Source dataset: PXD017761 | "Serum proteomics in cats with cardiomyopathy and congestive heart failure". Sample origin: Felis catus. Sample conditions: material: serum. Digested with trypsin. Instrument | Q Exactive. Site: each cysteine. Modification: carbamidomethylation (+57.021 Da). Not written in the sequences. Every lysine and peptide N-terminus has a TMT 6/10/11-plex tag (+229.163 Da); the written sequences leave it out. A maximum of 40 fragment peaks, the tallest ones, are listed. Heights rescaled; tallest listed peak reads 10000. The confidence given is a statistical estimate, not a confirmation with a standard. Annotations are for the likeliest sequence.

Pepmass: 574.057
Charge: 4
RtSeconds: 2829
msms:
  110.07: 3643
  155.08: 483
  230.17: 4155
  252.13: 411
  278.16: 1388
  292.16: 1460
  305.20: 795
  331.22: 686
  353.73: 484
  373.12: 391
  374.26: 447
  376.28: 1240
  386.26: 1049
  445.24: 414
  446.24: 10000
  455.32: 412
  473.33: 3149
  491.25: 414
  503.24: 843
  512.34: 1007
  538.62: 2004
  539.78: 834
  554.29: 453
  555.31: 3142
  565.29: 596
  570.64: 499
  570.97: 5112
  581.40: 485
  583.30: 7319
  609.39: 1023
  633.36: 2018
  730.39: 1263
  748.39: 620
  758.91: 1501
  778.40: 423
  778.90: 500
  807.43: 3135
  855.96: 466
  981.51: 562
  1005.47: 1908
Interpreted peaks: [(376.28, "y1"), (473.33, "y2"), (633.36, "y3"), (748.39, "y4"), (1005.47, "y6"), (503.24, "y6++"), (730.39, "y8++"), (758.91, "y9++"), (807.43, "y10++"), (538.62, "y10+++"), (855.96, "y11++"), (570.97, "y11+++"), (331.22, "b1"), (446.24, "b2"), (583.30, "b3"), (292.16, "b3++"), (554.29, "b11+++"), (455.32, "y2-H2O"), (565.29, "b3-H2O"), (555.31, "a3"), (155.08, "PG internal"), (252.13, "PPG internal"), (373.12, "PCD internal"), (512.34, "GPK internal"), (609.39, "PGPK internal"), (110.07, "Imm-H"), (230.17, "tag ion")]
Putative peptide: TDHPPGPKPCDCPK (prob. 0.99)
Theoretical neutral mass: 2292.1963 Da | Share of listed intensity explained: 88% | Order taken from the database: P7-K8, P9-C10